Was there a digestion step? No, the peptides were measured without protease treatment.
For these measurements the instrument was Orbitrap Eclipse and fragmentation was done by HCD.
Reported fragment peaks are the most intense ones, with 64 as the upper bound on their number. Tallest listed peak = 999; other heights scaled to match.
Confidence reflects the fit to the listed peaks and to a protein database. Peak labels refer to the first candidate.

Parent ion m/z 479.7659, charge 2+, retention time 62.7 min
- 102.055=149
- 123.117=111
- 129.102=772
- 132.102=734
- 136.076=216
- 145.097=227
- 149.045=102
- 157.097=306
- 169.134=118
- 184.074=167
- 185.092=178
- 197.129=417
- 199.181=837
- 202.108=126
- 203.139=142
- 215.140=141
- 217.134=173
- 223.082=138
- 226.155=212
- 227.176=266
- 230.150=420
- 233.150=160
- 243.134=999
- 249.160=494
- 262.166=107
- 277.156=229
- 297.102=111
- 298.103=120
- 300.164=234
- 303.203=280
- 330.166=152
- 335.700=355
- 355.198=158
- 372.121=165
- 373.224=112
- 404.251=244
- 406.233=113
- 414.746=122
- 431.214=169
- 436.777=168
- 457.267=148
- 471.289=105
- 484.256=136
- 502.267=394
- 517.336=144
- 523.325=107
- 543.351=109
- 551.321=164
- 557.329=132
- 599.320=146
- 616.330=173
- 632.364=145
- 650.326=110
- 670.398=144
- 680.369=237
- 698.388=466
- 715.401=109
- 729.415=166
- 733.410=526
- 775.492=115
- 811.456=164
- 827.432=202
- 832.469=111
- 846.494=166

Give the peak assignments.
132.102 -> y(1) | 457.267 -> y(4) | 811.456 -> y(7) | 406.233 -> y(7)²⁺ | 373.224 -> b(3) | 502.267 -> b(4) | 599.320 -> b(5) | 300.164 -> b(5)²⁺ | 698.388 -> b(6) | 827.432 -> b(7) | 243.134 -> y(2)-H2O | 484.256 -> b(4)-H2O | 217.134 -> a(2) | 670.398 -> a(6) | 355.198 -> PKE internal | 551.321 -> PKEPV internal | 102.055 -> imm(E)

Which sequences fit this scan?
{"FPKEPVEL": "99%"}

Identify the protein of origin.
HLA class II histocompatibility antigen, DP alpha 1 chain (HLA-DPA1, P20036), residues 123 to 130.

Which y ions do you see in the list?
y1, y4 and y7.

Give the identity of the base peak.
Peak m/z 243.134 -> y(2)-H2O: the last 2 residues (EL), charge 1+ after loss of water.